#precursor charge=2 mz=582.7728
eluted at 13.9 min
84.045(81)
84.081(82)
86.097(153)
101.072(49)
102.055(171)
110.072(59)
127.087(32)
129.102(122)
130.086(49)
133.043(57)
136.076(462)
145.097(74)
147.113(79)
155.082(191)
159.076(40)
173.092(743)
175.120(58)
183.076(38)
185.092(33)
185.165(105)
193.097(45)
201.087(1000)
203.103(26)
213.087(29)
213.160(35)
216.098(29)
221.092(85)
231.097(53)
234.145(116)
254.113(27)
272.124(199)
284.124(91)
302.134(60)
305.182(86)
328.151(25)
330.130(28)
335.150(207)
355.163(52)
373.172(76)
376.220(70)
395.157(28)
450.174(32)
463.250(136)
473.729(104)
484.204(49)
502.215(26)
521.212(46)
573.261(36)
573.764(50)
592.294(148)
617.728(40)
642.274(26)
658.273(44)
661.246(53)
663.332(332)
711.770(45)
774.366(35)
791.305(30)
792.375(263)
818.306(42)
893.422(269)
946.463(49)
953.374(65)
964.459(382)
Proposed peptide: AEATEAESAASK
Chance of being right: 0.99
Alternative assignments: nothing close
Calculated mass: 1163.5306 Da; Error: +0.4 ppm; Cleavages seen: 10 of 11; Taxon: Giardia intestinalis; Measured neutral mass: 1163.531 Da; Stretches of unproven order: A1-E2
Annotation:
84.045(81) = imm E-18
84.081(82) = imm K-17
86.097(153) = unknown
101.072(49) = unknown
102.055(171) = imm E
110.072(59) = unknown
127.087(32) = unknown
129.102(122) = y1-18
130.086(49) = y1-17
133.043(57) = unknown
136.076(462) = unknown
145.097(74) = unknown
147.113(79) = y1
155.082(191) = unknown
159.076(40) = internal SA
173.092(743) = a2
175.120(58) = unknown
183.076(38) = b2-18
185.092(33) = unknown
185.165(105) = unknown
193.097(45) = unknown
201.087(1000) = b2
203.103(26) = internal TE-28
213.087(29) = internal TE-18
213.160(35) = unknown
216.098(29) = unknown
221.092(85) = unknown
231.097(53) = internal TE
234.145(116) = y2
254.113(27) = b3-18
272.124(199) = b3
284.124(91) = internal EAT-18
302.134(60) = internal EAT
305.182(86) = y3
328.151(25) = unknown
330.130(28) = internal EAE
335.150(207) = unknown
355.163(52) = b4-18
373.172(76) = b4
376.220(70) = y4
395.157(28) = unknown
450.174(32) = unknown
463.250(136) = y5
473.729(104) = y10-18(2+)
484.204(49) = b5-18
502.215(26) = b5
521.212(46) = unknown
573.261(36) = unknown
573.764(50) = p-18(2+)
592.294(148) = y6
617.728(40) = unknown
642.274(26) = unknown
658.273(44) = unknown
661.246(53) = unknown
663.332(332) = y7
711.770(45) = unknown
774.366(35) = y8-18
791.305(30) = unknown
792.375(263) = y8
818.306(42) = unknown
893.422(269) = y9
946.463(49) = unknown
953.374(65) = unknown
964.459(382) = y10

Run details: The sample comes from Giardia lamblia ATCC 50803. The digesting enzyme was trypsin. Fragment spectra were generated by HCD and measured on Q Exactive Plus.